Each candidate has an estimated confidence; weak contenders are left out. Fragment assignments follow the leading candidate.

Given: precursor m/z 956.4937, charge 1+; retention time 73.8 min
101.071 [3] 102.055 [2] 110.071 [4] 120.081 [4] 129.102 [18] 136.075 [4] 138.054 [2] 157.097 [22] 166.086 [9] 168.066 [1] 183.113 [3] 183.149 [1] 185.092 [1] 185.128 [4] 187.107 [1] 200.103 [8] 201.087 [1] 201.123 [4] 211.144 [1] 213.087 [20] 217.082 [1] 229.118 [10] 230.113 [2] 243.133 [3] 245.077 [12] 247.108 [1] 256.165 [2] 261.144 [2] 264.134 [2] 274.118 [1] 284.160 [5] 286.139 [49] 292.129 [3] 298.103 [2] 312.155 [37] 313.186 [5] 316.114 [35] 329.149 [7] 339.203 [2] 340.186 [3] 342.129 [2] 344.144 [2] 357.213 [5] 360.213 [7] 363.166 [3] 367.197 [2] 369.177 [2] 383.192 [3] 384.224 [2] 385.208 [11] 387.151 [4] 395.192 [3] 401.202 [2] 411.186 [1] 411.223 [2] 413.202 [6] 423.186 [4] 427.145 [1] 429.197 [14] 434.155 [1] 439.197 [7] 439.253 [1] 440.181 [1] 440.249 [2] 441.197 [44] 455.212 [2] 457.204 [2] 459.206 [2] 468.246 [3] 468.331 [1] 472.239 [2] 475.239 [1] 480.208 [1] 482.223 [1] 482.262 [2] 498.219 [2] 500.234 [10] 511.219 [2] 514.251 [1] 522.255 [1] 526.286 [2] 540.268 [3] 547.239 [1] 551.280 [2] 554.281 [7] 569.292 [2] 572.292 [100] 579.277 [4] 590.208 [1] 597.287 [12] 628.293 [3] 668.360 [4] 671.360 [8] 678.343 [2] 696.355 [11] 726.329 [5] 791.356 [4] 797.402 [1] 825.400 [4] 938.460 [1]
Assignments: 102.055 (Imm-E), 129.102 (a2), 157.097 (b2), 185.092 (int PD-28), 201.123 (int VE-28), 213.087 (int PD), 229.118 (int VE), 243.133 (y2-18), 261.144 (y2), 286.139 (b3), 312.155 (int VPD), 344.144 (int DVE), 357.213 (a4), 360.213 (y3), 367.197 (b4-18), 385.208 (b4), 411.223 (int VPDV), 441.197 (int EVPD), 475.239 (y4), 482.262 (b5), 554.281 (y5-18), 569.292 (a6), 572.292 (y5), 579.277 (b6-18), 597.287 (b6), 668.360 (a7), 671.360 (y6), 678.343 (b7-18), 696.355 (b7), 797.402 (a8), 825.400 (b8)
Hits:
- GVEVPDVEL, probability 0.99
Calculated monoisotopic mass: 955.4862 Da
Precursor error: +0.2 ppm
Source protein: Neuroblast differentiation-associated protein AHNAK (AHNAK, Q09666)
Taxon: Homo sapiens
Precursor neutral mass: 955.486 Da

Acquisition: The sample analysed here came from Homo sapiens. Conditions of this sample: strain: LP-1; material: cell line MHC class I immunopeptides; extract: 50% acetonitrile C18 elution. Note that the peptides were measured with no protease digestion. Instrument: Q Exactive; fragmentation: HCD.